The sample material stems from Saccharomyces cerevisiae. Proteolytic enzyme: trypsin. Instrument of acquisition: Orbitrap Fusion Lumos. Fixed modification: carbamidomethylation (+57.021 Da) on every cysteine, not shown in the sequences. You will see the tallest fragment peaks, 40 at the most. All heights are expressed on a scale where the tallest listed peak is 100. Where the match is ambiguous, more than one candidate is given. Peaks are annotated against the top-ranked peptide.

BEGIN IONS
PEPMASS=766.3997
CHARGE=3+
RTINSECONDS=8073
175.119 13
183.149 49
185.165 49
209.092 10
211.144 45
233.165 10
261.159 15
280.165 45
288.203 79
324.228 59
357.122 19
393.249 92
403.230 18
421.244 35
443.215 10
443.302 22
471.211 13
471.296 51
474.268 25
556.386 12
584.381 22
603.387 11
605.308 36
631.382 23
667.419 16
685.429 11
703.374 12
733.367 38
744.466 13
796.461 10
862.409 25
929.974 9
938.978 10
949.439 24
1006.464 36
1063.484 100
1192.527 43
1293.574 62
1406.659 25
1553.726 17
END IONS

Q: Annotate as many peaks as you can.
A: 175.12 [y1 +R], 288.20 [y2 +L], 403.23 [y3 +D], 474.27 [y4 +A], 605.31 [y5 +M], 733.37 [y6 +Q], 862.41 [y7 +E], 949.44 [y8 +S], 1006.46 [y9 +G], 1063.48 [y10 +G], 1192.53 [y11 +E], 1293.57 [y12 +T], 1406.66 [y13 +L], 1553.73 [y14 +F], 938.98 [y17++ +PIL], 209.09 [b2 +[Gln->pyro-Glu]-QP], 421.24 [b4 +VI], 631.38 [b6 +PI], 744.47 [b7 +L], 929.97 [y17-H2O++], 280.17 [a3], 393.25 [a4], 603.39 [a6], 183.15 [int. IP-CO], 211.14 [int. IP], 233.17 [int. LF-CO], 261.16 [int. LF], 324.23 [int. IPI], 471.30 [int. PILF], 584.38 [int. PILFL], 685.43 [int. PILFLT]

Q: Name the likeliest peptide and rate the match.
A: [Gln->pyro-Glu]-QPVIPILFLTEGGSEQMADLR
Chance of being right: 99%

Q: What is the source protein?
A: Glycerophosphocholine phosphodiesterase GDE1 (GDE1, Q02979), residues 1118 to 1138.

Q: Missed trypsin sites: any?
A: Zero.

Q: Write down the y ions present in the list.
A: y1, y2, y3, y4, y5, y6, y7, y8, y9, y10, y11, y12, y13, y14 and y17.